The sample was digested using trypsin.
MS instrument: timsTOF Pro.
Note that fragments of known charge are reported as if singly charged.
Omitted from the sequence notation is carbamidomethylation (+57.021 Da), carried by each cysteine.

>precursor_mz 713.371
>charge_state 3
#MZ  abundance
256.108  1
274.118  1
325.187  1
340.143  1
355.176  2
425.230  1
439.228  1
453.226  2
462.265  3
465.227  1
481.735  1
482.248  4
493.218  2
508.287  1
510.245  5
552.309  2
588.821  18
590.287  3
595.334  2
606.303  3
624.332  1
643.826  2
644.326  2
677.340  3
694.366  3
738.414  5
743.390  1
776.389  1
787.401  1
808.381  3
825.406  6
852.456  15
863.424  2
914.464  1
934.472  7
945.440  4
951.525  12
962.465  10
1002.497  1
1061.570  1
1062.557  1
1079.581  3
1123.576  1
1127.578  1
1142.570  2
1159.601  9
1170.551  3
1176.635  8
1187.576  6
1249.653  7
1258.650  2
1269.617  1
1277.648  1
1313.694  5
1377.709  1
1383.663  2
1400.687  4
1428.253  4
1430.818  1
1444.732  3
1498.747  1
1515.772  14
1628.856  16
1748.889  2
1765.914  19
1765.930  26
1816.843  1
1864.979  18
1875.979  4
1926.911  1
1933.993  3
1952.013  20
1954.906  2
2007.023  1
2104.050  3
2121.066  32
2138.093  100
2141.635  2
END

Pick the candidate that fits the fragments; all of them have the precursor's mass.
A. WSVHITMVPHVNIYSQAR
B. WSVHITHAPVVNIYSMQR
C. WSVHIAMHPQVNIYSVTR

(C)

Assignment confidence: almost certain
Ion assignments: b(2)-H2O = 256.108 | b(2) = 274.118 | int PQV = 325.187 | int AMH = 340.143 | b(3)-H2O = 355.176 | int PQVN = 439.228 | int HIAM = 453.226 | y(4) = 462.265 | b(8)++ = 481.735 | a(4) = 482.248 | b(4) = 510.245 | int PQVNI = 552.309 | y(10)++ = 588.821 | b(11)++ = 643.826 | b(11)++ M+1 = 644.326 | b(6) = 694.366 | y(6) = 738.414 | b(7) = 825.406 | y(7) = 852.456 | a(8) = 934.472 | y(8) = 951.525 | b(8) = 962.465 | y(9)-H2O = 1061.570 | y(9)-NH3 = 1062.557 | y(9) = 1079.581 | y(10)-NH3 = 1159.601 | b(10)-NH3 = 1170.551 | y(10) = 1176.635 | b(10) = 1187.576 | b(11)-NH3 = 1269.617 | y(11) = 1313.694 | b(12)-NH3 = 1383.663 | b(12) = 1400.687 | y(12) = 1444.732 | y(13)-NH3 = 1498.747 | y(13) = 1515.772 | y(14) = 1628.856 | y(15)-NH3 = 1748.889 | y(15) = 1765.914 | y(16) = 1864.979 | y(17)-H2O = 1933.993 | y(17) = 1952.013 | precursor = 2138.093